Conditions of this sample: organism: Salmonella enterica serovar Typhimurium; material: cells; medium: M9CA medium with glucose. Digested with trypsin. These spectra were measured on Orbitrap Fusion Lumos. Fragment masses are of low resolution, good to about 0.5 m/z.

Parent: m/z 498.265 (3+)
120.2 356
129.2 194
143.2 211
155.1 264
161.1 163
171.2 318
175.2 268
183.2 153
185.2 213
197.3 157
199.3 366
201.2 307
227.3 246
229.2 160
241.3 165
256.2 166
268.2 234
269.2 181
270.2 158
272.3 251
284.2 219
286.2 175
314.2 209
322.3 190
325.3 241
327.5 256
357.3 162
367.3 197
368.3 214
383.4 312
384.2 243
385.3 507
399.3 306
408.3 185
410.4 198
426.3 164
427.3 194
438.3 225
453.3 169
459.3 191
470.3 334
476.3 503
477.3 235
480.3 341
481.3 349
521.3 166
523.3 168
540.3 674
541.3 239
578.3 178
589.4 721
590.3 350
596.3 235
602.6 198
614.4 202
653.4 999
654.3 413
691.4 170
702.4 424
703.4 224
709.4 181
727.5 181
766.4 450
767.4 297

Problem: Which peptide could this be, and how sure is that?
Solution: TSTPGLGLLLW(diox)M(ox)R 90%

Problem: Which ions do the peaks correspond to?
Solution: 175.2 y1, 322.3 y2, 540.3 y3, 653.4 y4, 766.4 y5, 602.6 y10^2+, 614.4 b7, 727.5 b8, 426.3 b5-H2O, 161.1 a2, 541.3 y3 M+1, 654.3 y4 M+1

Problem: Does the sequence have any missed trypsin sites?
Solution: Count: 0.